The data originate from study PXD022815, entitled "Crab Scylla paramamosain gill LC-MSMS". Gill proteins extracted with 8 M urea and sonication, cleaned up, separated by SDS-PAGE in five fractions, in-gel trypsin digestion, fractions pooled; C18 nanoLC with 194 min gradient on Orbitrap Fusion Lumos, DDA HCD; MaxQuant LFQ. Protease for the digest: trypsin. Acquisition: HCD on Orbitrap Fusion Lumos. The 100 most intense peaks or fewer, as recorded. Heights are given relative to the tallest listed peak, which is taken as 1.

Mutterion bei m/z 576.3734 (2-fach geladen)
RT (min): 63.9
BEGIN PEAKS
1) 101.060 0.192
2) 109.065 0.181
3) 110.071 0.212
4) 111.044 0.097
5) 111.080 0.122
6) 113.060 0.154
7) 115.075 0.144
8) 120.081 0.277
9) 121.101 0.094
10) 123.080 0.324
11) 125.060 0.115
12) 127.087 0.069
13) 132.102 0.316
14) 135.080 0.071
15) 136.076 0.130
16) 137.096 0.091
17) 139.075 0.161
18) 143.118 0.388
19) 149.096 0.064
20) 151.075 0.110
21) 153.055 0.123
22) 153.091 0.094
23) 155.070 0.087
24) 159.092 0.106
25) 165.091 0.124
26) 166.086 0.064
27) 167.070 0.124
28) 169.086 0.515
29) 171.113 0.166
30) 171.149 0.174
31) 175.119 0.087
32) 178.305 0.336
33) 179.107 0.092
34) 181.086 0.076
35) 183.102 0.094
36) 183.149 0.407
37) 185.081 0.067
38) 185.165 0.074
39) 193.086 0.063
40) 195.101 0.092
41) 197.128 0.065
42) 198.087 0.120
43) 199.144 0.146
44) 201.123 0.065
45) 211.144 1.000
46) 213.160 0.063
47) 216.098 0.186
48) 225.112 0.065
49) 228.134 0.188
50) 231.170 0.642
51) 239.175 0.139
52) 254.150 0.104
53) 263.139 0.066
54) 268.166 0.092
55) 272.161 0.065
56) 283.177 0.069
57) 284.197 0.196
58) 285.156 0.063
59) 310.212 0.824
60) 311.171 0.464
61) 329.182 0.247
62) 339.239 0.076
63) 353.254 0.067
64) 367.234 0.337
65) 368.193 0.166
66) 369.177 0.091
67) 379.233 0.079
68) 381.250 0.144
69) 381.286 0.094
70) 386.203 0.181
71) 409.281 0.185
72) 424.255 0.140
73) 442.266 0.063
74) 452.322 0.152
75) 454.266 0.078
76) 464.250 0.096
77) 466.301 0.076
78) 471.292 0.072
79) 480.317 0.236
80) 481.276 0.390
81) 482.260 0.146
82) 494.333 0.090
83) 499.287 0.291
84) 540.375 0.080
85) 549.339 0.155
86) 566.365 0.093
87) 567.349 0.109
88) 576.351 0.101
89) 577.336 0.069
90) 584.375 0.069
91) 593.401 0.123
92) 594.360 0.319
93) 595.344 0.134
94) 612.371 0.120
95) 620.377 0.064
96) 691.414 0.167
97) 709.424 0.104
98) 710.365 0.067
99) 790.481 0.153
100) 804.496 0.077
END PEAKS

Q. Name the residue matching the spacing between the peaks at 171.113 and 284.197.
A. With a residue mass of 113.084, leucine or isoleucine (L/I) matches the gap of 113.084.

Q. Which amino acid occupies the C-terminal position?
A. Leucine or isoleucine [L/I].

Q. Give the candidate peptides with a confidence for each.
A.
#1 GIINTIPLVVL (prob. 0.99)

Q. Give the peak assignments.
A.
y1 +L	132.102
y2 +V	231.170
y5 +PLV	540.375
b2 +GI	171.113
b3 +I	284.197
b5 +NT	499.287
b6 +I	612.371
b7 +P	709.424
y2-H2O	213.160
b5-H2O	481.276
b5-NH3	482.260
b6-H2O	594.360
b6-NH3	595.344
b7-H2O	691.414
b8-H2O	804.496
a2	143.118
a5	471.292
a6	584.375
internal-PLV	310.212
internal-INT-H2O	311.171
internal-INT	329.182
internal-PLVV	409.281
internal-IINT	442.266